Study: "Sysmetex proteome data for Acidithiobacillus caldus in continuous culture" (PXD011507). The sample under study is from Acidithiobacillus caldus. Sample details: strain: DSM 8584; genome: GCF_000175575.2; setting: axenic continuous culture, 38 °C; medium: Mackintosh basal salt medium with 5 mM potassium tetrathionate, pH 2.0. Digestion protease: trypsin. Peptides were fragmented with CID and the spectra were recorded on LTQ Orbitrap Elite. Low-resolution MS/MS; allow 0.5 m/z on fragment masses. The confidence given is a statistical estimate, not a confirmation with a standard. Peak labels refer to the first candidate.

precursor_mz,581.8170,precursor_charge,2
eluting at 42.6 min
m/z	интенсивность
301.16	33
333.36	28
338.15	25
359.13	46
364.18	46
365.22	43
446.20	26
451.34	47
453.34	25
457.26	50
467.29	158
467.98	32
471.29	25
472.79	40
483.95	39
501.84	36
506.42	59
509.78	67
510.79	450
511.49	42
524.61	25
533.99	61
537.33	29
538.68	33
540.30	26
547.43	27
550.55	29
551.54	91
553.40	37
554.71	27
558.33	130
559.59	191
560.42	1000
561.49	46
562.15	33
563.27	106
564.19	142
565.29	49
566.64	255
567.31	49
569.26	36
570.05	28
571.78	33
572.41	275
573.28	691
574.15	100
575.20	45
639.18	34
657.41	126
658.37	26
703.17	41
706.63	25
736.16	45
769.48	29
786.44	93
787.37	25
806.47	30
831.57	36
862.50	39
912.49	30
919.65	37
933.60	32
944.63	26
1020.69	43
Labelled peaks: 301.16 (y3), 359.13 (b3-18), 457.26 (y4), 467.29 (y8^2+), 510.79 (y9^2+), 540.30 (y5-18), 558.33 (y5), 573.28 (precursor-18^2+), 657.41 (y6), 658.37 (y6 13C), 786.44 (y7), 787.37 (y7 13C), 862.50 (b7), 933.60 (y8)
Rank 1: (carb)-VSFEVTRGPK, 0.85
Mods: carbamylation on the N-terminus
Matched intensity: 34%
Backbone bonds with an ion: 7 of 9
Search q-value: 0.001
Protein match: Cold-shock protein (BAE27_08715, A0A1E7YSM7)
Residues: 48-57
Protein's organism: Acidithiobacillus caldus